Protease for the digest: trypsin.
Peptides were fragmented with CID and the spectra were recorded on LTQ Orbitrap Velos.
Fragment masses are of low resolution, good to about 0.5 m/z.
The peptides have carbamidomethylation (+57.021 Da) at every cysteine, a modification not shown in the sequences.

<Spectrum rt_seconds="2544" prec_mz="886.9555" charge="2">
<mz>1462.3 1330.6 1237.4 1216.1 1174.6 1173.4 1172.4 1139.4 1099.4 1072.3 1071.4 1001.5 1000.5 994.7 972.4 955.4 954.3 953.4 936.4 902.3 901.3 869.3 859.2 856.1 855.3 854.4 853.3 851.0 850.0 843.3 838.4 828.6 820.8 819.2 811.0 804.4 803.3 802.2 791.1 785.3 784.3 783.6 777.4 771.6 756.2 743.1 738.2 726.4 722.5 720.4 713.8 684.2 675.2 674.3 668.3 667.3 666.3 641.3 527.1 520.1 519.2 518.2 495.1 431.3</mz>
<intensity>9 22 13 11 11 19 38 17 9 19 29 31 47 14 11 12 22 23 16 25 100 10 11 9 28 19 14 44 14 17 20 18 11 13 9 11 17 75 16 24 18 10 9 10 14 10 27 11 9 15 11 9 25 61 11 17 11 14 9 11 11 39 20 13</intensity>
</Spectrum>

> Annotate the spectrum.
y4 = 431.3, y5 +S = 518.2, y7 +GV = 674.3, y8 +Q = 802.2, y9 +V = 901.3, y10 +V = 1000.5, y11 +A = 1071.4, y12 +T = 1172.4, y14 +SA = 1330.6, b11 = 1099.4, y8-H2O = 784.3, y8-NH3 = 785.3, b7-H2O = 684.2, b8-NH3 = 756.2, b9-NH3 = 855.3, b10-H2O = 953.4, b12-NH3 = 1139.4, b13-H2O = 1237.4, y5 isotope = 519.2, y7 isotope = 675.2, y8 isotope = 803.3, y9 isotope = 902.3, y10 isotope = 1001.5, y11 isotope = 1072.3, y12 isotope = 1173.4

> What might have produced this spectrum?
QEANSATAVVQGVSGVQK [99%]

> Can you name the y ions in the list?
y4, y5, y7, y8, y9, y10, y11, y12 and y14.

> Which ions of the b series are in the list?
b11.

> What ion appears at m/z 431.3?
m/z 431.3 is assigned as y4, that is, the last 4 residues (GVQK), charge 1+.